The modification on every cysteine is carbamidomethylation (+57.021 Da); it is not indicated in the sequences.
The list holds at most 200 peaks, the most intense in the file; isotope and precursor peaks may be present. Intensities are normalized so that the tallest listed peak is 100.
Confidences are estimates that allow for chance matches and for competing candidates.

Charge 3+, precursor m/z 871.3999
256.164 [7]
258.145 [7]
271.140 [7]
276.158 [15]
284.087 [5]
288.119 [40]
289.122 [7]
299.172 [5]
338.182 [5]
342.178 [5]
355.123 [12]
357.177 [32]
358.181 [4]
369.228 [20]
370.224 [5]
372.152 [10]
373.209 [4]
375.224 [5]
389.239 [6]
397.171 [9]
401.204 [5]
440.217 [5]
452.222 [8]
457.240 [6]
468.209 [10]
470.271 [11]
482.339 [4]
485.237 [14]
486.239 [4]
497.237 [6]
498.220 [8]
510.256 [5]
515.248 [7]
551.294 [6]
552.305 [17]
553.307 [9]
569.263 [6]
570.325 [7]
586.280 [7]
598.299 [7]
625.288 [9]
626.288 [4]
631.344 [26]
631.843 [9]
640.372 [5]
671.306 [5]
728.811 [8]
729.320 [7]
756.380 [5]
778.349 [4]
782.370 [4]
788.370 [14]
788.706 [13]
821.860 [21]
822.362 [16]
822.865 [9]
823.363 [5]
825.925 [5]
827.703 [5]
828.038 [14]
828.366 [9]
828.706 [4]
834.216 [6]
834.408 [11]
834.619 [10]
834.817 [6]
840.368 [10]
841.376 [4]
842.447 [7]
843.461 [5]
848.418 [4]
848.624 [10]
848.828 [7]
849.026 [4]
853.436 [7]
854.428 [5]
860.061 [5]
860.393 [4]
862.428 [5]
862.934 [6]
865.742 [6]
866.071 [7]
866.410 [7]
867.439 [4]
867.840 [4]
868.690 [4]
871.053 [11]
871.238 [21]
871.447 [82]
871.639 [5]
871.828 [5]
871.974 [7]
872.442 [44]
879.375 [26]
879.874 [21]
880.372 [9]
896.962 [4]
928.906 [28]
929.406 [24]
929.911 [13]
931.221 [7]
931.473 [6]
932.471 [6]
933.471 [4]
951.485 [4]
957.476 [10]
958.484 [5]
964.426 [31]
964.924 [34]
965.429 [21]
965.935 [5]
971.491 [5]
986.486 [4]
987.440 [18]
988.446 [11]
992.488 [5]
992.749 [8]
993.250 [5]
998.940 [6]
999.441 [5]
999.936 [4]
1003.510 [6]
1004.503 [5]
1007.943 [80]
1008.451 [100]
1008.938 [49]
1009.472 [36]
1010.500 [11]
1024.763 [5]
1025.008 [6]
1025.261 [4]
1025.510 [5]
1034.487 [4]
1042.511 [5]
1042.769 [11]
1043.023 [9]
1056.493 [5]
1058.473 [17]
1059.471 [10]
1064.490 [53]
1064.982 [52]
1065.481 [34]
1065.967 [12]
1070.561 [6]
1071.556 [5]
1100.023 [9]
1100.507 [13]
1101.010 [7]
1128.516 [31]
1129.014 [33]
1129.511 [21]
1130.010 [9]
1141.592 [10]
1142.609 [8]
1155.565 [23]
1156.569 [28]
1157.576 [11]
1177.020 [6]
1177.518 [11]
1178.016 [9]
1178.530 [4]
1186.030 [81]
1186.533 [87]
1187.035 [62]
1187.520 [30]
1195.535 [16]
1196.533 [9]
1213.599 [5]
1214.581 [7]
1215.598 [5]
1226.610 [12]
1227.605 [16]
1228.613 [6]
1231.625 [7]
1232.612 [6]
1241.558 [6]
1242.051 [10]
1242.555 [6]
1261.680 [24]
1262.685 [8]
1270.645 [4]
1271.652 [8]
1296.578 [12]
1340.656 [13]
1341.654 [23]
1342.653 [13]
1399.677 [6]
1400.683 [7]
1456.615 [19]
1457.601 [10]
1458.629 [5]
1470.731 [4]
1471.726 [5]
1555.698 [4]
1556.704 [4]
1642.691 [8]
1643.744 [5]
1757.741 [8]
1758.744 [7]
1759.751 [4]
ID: LQDGALSAVDSVCTHAFCEVNYR [99%]
Calculated monoisotopic mass: 2611.1795 Da | Cleavages seen: 18 of 22 | Organism: Myxococcus xanthus | Neutral mass: 2611.178 Da | Order not fixed by the main ion series: L1-Q2, G4-A5, C18-E19, Y22-R23
Peak labels:
  338.182 y2
  452.222 y3
  551.294 y4
  840.368 y6
  987.440 y7
  1058.473 y8
  1195.535 y9
  1296.578 y10
  1456.615 y11
  728.811 y11^2+
  778.349 y12^2+
  821.860 y13^2+
  1757.741 y14
  879.375 y14^2+
  928.906 y15^2+
  964.426 y16^2+
  1007.943 y17^2+
  1064.490 y18^2+
  1128.516 y20^2+
  1186.030 y21^2+
  357.177 b3
  485.237 b5
  1177.518 y9-H2O
  998.940 y17-H2O^2+
  1177.020 y21-H2O^2+
  397.171 b4-NH3
  468.209 b5-NH3
  457.240 a5
  258.145 internal SAV
  372.152 internal QDGA
  358.181 b3 13C
  486.239 b5 13C
  822.362 y13^2+ 13C
  822.865 y13^2+ 13C2
  823.363 y13^2+ 13C3
  841.376 y6 13C
  879.874 y14^2+ 13C
  880.372 y14^2+ 13C2
  929.406 y15^2+ 13C
  929.911 y15^2+ 13C2
  964.924 y16^2+ 13C
  965.429 y16^2+ 13C2
  965.935 y16^2+ 13C3
  988.446 y7 13C
  999.441 y17-H2O^2+ 13C
  999.936 y17-H2O^2+ 13C2
  1008.451 y17^2+ 13C
  1059.471 y8 13C
  1064.982 y18^2+ 13C
  1065.481 y18^2+ 13C2
  1129.014 y20^2+ 13C
  1129.511 y20^2+ 13C2
  1130.010 y20^2+ 13C3
  1178.530 y9-H2O 13C
  1186.533 y21^2+ 13C
  1187.035 y21^2+ 13C2
  1196.533 y9 13C
  1758.744 y14 13C
  1759.751 y14 13C2
Likely also present: SEALNAFGNDAVYIEK [z=2] - y2 276.158, b3 288.119, y3 389.239, b4 401.204, b5 515.248, y4 552.305, b6 586.280, y8 951.485, y10 1155.565, y11 1226.610, y12 1340.656

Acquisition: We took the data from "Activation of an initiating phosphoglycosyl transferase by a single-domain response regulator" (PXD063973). Sample source (organism): Myxococcus xanthus DK 1622. Sample details: strain: DK1622 background; material: cells. The protein sample was treated with trypsin for digestion. How were the spectra acquired? On Orbitrap Exploris 480, using HCD.